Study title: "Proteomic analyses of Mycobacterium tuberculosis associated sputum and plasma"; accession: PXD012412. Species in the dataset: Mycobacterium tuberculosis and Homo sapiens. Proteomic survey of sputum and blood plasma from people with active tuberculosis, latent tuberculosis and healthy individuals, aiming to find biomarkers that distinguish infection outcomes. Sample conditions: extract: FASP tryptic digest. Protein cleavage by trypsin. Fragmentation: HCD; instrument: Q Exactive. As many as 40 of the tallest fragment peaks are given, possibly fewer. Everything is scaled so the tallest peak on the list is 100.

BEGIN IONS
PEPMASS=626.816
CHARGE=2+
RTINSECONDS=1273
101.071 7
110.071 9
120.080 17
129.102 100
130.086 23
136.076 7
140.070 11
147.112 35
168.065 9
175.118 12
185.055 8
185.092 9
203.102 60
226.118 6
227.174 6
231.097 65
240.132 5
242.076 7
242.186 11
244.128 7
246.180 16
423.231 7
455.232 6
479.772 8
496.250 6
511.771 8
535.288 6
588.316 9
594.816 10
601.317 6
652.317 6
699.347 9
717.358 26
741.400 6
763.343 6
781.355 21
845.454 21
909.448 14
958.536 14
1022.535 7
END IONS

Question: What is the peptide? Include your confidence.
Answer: TELKEC[Carbamidomethyl]M[Oxidation]VVK - 0.99

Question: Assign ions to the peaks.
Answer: 129.102: y1-H2O+, 130.086: y1-NH3+, 147.112: y1+, 203.102: a2+, 231.097: b2+, 242.186: int(LK), 246.180: y2+, 423.231: y7-CH4SO++, 455.232: y7++, 479.772: y8-CH4SO++, 511.771: y8++, 588.316: y5-CH4SO+, 594.816: parent-CH4SO++, 601.317: b5+, 652.317: y5+, 717.358: y6-CH4SO+, 763.343: y6-H2O+, 781.355: y6+, 845.454: y7-CH4SO+, 909.448: y7+, 958.536: y8-CH4SO+, 1022.535: y8+

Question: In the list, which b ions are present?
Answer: b2 and b5.

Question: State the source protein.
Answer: Prolactin-inducible protein (PIP, P12273, Homo sapiens), residues 60 to 69.